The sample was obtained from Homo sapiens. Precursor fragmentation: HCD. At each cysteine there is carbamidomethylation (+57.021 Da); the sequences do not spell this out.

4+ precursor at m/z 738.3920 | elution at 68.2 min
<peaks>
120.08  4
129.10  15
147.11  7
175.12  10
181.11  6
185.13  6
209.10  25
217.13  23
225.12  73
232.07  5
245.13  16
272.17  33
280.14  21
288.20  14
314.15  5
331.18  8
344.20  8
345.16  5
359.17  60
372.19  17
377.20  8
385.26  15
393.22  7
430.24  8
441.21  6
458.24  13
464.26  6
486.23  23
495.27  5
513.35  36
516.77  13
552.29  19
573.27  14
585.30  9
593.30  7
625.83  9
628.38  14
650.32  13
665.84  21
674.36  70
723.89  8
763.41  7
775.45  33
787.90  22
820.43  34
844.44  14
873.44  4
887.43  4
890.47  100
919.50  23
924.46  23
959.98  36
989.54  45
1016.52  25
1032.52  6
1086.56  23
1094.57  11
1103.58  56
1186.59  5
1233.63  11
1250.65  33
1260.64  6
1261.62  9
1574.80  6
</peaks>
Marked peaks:
959.98 y17^2+
820.43 b9
209.10 b2
1016.52 y18^2+
486.23 int(EREA)
924.46 y16^2+
919.50 b10
787.90 y14^2+
280.14 b3
129.10 y1-18
844.44 y15^2+
458.24 int(IACI)
516.77 y9^2+
650.32 b7
1094.57 y20^2+
377.20 y3
393.22 b4
593.30 b6
763.41 b8
147.11 y1
1032.52 y9
464.26 b5
1574.80 y14
181.11 a2
1260.64 y11
345.16 int(IAC)
Top hit: AHALAEGLGVIACIGEKLDEREAGITEK
Confidence: 0.99
Formula: C126H212N36O43S | Calculated mass: 2949.5230 Da | Measured neutral mass: 2949.539 Da